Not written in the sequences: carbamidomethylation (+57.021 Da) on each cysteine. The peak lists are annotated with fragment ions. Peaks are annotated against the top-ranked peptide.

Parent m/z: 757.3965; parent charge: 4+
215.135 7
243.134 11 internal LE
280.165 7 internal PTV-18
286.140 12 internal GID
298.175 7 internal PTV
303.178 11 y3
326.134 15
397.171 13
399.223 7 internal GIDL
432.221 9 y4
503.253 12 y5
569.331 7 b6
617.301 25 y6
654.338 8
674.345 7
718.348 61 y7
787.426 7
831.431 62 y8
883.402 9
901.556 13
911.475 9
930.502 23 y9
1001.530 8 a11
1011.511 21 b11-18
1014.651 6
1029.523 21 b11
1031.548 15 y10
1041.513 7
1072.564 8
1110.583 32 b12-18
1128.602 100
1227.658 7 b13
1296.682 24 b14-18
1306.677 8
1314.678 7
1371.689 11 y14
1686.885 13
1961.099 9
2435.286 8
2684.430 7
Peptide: AVGIDLGTTNSVVSVLEGGEPTVITNAEGAR (probable)
Modifications: none | Monoisotopic mass: 3025.5568 Da | Mass error: +0.0 ppm | Explained intensity: 60% | Cleavages seen: 12 of 30 | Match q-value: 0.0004 | Protein: Chaperone protein DnaK (dnaK1, A0ABY3Z805) | Position in protein: 4-34 | Protein's organism: Streptomyces rimosus | Residues whose order the peaks leave open: A1-L6, G7-S11, S14-E17, G18-P21, G29-R31

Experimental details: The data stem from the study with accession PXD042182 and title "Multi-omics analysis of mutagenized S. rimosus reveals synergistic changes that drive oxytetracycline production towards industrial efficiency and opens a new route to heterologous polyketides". The material is from Streptomyces rimosus subsp. rimosus. Experimental condition: material: cells. Digested with trypsin. What were the spectra measured on? Q Exactive HF. Processing: isotope clusters collapsed and converted to charge 1; other peaks left as measured.